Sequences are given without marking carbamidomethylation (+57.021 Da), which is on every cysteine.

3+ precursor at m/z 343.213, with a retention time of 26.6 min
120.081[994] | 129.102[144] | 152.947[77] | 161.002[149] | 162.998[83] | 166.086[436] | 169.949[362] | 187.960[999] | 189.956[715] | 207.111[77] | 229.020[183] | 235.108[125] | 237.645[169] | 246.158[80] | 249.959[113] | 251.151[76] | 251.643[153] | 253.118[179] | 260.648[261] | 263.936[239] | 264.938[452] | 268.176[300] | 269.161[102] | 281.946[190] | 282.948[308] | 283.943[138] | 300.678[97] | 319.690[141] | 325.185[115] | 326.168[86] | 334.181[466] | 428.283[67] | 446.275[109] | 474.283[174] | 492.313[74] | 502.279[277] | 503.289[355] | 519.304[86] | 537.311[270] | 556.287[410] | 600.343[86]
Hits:
#1 KVVTPGASRL: 90%
Mods: none
Calculated monoisotopic mass: 1026.6186 Da
Share of listed intensity explained: 7%
Bond coverage: 3 of 9
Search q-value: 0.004
Protein match: SRC kinase signaling inhibitor 1 (SRCIN1, Q9C0H9)
Location: 1100-1109
Ions assigned: y5 = 503.289 | y4 = 446.275 | y6^2 = 300.678 | y6 = 600.343 | b4 = 428.283

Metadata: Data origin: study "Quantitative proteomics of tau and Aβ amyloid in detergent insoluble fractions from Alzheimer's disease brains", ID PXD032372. Material from Homo sapiens was analysed. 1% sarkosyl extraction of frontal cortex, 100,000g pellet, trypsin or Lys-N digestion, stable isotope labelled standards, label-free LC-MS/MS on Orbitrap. The sample: material: frontal cortex; clinical group: Alzheimer's disease. The peptides come from proteins digested with Lys-N. The measurements used Orbitrap Eclipse as the mass spectrometer and HCD for fragmentation.